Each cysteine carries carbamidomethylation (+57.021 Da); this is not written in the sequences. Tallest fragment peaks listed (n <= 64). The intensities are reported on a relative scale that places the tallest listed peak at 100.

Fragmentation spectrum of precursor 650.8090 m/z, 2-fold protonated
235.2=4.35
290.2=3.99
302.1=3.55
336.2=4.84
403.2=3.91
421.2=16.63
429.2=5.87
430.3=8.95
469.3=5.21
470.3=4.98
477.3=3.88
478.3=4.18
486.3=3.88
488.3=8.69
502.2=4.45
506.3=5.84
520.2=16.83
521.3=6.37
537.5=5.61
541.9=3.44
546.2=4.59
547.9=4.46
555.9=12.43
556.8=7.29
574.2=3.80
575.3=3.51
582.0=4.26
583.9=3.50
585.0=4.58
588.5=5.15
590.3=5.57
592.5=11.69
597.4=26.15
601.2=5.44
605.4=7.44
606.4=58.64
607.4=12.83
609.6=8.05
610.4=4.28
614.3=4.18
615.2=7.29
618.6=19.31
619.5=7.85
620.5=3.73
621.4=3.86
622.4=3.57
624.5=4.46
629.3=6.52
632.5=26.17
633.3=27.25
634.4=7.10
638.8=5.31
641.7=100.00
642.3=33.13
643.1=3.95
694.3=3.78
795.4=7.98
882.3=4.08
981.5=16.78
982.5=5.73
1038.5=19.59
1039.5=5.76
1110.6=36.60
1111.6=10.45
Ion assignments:
y6	694.3
y7 +T	795.4
y10 +GGE	1038.5
y10++	520.2
b5	506.3
b10	1110.6
b10++	555.9
b11++ +T	606.4
y11-H2O++	592.5
b5-H2O	488.3
a2	235.2
a5	478.3
y9 or b9	981.5
prec-H2O++	641.7
y10 13C	1039.5
b10 13C	1111.6
Possible sequences: {"VYGGETKM[Oxidation]VETA": "near certain"}
Modifications: oxidation on M8; Precursor mass error: +1.4 ppm; Cleavages seen: 5 of 11; Protein match: Immunoglobulin J chain (JCHAIN, P01591); Residues: 139-150; Taxon: Homo sapiens; Observed mass: 1299.603 Da; Residues the ladder does not order: V1-Y2, G3-E5, K7-E10

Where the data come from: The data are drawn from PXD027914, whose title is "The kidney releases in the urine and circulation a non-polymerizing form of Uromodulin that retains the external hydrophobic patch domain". The sample is from Homo sapiens. Conditions of this sample: method: Orbitrap Fusion Lumos, chymotrypsin digest, CID. Proteolysis was carried out with chymotrypsin. Note that fragmentation was by CID. Fragment tolerance: 0.5 m/z.